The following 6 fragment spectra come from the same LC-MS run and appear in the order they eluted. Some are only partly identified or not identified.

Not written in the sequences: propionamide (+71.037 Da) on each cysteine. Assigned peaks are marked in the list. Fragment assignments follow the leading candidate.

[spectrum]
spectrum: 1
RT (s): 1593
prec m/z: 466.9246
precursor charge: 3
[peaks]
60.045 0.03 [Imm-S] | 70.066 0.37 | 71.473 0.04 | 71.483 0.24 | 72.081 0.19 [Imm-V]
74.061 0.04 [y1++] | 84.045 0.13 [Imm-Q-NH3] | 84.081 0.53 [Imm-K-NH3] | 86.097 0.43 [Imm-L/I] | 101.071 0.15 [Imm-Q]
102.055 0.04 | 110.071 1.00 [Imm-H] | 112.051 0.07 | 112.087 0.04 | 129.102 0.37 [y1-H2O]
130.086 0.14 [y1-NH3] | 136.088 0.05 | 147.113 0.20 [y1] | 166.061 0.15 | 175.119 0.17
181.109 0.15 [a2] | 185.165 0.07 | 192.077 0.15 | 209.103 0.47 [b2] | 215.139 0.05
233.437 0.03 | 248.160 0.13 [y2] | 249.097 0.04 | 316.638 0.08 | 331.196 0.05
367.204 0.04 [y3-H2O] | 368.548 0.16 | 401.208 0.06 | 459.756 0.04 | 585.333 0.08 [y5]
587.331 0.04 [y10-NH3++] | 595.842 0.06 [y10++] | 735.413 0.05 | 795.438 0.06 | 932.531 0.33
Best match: AHLVQHQSIHTK (0.90)

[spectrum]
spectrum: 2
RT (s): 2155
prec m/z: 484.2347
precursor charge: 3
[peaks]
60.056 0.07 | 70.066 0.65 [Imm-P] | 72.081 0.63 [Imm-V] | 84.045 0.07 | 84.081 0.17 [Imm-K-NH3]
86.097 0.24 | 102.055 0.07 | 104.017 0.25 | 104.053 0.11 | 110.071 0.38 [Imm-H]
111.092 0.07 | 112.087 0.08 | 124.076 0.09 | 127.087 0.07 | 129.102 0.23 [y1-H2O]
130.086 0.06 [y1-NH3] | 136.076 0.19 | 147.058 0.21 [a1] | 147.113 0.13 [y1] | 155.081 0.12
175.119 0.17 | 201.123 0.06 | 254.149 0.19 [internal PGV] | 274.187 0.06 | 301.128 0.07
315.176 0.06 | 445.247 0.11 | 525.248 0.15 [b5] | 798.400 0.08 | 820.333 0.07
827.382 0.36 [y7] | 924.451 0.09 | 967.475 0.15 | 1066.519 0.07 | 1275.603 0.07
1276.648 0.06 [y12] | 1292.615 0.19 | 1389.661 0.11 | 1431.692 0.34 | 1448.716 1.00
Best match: CPPGVVPACHNSK (0.90)

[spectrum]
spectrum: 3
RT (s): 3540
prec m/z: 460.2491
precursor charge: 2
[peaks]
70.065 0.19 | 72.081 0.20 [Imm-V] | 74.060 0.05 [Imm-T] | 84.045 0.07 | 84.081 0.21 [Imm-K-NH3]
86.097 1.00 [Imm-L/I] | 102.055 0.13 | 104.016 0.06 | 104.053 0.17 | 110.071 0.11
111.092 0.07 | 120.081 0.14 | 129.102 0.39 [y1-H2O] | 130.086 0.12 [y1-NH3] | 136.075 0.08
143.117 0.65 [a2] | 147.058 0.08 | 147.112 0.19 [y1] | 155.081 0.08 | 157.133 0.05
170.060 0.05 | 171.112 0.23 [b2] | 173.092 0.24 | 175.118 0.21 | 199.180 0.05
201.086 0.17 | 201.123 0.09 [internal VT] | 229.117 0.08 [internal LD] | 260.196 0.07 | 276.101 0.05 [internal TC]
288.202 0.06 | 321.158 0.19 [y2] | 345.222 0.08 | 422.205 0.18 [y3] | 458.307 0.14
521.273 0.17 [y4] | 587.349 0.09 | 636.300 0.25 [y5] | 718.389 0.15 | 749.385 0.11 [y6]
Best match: GLLDVTCK (0.99)
Likely co-fragmented peptide: AEMELGLR, 2+, precursor 459.74. Ions: y1 175.12, b2 201.09, y2 288.20, y3 345.22, y4 458.31, y5 587.35, y6 718.39

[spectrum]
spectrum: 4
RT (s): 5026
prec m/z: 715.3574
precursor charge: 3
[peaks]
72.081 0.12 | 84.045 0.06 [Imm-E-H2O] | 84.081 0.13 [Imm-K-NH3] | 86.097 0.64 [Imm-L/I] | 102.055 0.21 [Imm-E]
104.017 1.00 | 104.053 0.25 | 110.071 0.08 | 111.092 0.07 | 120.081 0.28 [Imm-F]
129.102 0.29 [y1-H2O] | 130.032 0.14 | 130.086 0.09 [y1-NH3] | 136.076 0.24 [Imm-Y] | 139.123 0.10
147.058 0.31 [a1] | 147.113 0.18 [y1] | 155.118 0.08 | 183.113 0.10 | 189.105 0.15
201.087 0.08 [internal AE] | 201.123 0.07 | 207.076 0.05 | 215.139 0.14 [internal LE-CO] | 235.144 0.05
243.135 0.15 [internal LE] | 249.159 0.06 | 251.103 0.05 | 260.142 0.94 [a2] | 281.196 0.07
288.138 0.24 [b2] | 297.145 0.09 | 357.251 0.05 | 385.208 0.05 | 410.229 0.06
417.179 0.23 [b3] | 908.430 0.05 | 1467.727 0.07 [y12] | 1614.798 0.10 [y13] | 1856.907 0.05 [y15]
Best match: CLELFTELAEDKENYKK (0.90)

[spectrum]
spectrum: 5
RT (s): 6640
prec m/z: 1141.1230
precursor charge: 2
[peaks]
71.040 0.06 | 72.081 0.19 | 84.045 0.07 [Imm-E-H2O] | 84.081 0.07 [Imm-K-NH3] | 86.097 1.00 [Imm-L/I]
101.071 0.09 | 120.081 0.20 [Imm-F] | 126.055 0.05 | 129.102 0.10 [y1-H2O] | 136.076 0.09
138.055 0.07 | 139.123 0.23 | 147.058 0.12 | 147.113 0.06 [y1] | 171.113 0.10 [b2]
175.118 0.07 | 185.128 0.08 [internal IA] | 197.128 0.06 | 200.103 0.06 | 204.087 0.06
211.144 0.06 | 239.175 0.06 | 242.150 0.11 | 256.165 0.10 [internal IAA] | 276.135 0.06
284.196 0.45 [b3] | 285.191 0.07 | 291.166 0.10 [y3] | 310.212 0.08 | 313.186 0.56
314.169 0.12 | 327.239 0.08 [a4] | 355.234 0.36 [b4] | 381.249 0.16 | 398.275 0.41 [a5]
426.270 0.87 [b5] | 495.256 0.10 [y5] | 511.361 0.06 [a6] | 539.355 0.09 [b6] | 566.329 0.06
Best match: GLIAAICAGPTALLAHEIGFGSK (0.90)

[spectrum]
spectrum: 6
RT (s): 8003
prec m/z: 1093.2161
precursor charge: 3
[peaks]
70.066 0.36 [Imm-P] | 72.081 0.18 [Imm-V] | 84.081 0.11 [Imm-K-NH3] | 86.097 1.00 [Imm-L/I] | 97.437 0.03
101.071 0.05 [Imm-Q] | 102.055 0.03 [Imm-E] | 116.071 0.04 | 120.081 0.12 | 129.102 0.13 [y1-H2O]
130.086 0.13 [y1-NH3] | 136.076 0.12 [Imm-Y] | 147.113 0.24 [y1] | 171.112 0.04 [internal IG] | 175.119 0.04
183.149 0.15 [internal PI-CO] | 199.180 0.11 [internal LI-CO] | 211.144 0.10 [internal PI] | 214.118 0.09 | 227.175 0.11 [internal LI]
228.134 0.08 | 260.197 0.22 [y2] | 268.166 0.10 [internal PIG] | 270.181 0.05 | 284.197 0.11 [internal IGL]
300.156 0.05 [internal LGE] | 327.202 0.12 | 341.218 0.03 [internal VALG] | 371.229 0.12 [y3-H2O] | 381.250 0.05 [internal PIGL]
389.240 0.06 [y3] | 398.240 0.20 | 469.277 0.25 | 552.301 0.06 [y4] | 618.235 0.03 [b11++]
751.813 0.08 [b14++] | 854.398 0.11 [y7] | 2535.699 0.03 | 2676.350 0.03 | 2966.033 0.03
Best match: SANYCHTSQGDPIGLILLGEVALGNMYELK (0.60)

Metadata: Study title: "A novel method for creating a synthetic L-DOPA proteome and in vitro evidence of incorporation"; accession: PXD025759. Material from Homo sapiens was analysed. Sample details: strain: SH-SY5Y; material: cell lysate tryptic digest (pooled, untreated cells); treatment: none (unconverted control digest); dose: none. enzyme=trypsin. The instrument was Q Exactive.